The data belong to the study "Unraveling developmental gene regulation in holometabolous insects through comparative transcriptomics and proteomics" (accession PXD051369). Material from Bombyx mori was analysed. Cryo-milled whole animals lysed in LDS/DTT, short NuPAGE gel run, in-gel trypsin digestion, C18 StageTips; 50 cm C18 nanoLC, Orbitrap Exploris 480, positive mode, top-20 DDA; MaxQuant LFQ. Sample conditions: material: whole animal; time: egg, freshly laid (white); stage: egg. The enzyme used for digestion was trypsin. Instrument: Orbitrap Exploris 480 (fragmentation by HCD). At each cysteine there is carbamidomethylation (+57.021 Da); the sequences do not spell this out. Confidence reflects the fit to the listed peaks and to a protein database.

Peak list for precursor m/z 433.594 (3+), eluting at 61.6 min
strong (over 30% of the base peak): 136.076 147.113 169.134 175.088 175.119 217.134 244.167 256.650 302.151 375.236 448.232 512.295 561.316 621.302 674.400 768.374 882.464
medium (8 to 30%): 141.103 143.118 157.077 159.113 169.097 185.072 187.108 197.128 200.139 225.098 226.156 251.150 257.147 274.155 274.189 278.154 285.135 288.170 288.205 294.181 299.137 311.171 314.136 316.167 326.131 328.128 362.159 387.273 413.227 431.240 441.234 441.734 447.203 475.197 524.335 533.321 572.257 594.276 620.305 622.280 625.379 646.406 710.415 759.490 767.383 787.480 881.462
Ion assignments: y(1)+ +R 175.119; y(2)+ +L 288.205; y(3)+ +S 375.236; y(4)+ +H 512.295; y(4)++ 256.650; y(5)+ +L 625.379; b(3)+ +RQY 448.232; b(4)+ +L 561.316; b(5)+ +L 674.400; b(6)+ +L 787.480; a(4)+ 533.321; a(5)+ 646.406; a(6)+ 759.490; Y immonium 136.076
What it could be:
  RQYLLLHSLR | 99%
Elemental formula: C59H99N19O14; Monoisotopic mass: 1297.7619 Da; Matched intensity: 30%; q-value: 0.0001; Protein: TATA-binding protein interacting (TIP20) domain-containing protein (A0A8R2GDZ6); Neutral mass: 1297.760 Da